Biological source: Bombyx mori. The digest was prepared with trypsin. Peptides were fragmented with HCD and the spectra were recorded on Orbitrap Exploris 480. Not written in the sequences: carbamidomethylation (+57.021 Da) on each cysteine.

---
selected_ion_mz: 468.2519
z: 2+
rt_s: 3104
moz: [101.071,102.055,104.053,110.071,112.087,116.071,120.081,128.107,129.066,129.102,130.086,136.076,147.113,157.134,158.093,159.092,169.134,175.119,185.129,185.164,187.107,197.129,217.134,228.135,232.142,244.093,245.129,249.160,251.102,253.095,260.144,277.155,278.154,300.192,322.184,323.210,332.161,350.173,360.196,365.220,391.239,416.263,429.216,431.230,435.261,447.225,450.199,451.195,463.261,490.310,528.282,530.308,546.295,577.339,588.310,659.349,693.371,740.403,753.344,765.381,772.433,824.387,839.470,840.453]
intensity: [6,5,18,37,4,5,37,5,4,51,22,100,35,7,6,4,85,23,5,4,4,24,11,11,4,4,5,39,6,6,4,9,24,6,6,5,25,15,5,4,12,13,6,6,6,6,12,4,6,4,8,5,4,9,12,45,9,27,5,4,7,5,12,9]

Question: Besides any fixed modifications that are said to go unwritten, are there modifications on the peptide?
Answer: No reportable modification.

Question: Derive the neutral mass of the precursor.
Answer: 934.489 Da, calculated as (m/z − 1.00728) × 2.

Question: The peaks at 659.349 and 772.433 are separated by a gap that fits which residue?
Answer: The two peaks differ by 113.084; this matches leucine or isoleucine (L/I), residue mass 113.084.

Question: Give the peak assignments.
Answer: 175.119 y1 | 232.142 y2 | 416.263 y4 | 588.310 y6 | 659.349 y7 | 772.433 y8 | 277.155 b2 | 158.093 y1-NH3 | 249.160 a2 | 244.093 internal AGD | 112.087 imm(R-NH3) | 136.076 imm(Y)

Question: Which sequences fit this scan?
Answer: YLAGDIAGR (high, 99%)

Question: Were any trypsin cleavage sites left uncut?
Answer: None present.